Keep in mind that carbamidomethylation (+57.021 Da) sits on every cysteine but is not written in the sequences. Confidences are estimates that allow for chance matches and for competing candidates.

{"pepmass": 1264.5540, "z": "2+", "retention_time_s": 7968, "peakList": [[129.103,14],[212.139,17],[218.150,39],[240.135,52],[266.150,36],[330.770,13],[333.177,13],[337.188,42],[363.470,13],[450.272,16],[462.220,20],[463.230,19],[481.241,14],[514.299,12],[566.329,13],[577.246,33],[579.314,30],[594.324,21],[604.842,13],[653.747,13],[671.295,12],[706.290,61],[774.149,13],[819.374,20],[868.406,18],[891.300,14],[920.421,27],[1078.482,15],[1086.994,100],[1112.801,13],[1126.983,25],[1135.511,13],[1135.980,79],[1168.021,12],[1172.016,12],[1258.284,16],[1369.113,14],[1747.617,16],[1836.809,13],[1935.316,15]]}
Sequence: GSLPPAALESSDS[Phospho]TNTTIEDEDAK
How sure: less likely, 30%
Other possibilities: GSLPPAALESS[Phospho]DSTNTTIEDEDAK (less likely, 25%); GSLPPAALES[Phospho]SDSTNTTIEDEDAK (less likely, 20%); GSLPPAALESSDST[Phospho]NTTIEDEDAK (less likely, 10%)
Protein match: calcium/calmodulin-dependent protein kinase (Camk2b, Q5SVI1); Location: 346-369; Measured neutral mass: 2527.093 Da
Peak assignments (top candidate):
y(1)-H2O+: 129.103
y(2)+: 218.150
b(3)-H2O+: 240.135
int. PPA: 266.150
y(3)+: 333.177
b(4)-H2O+: 337.188
int. PPAAL: 450.272
y(4)+: 462.220
a(7)+: 566.329
y(5)+: 577.246
int. PPAALE: 579.314
b(7)+: 594.324
y(6)+: 706.290
y(7)+: 819.374
y(8)+: 920.421
y(21)-H3PO4++: 1086.994
y(21)-H2O++: 1126.983
y(10)+: 1135.511
y(21)++: 1135.980
y(17)-H3PO4+: 1836.809

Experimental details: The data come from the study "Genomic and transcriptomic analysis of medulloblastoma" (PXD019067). The sample material stems from Mus musculus. Recorded for this sample: material: cerebellar neural progenitor cells (primary culture); extract: phosphopeptides. The sample was digested using trypsin. The spectra were recorded on LTQ Orbitrap Elite.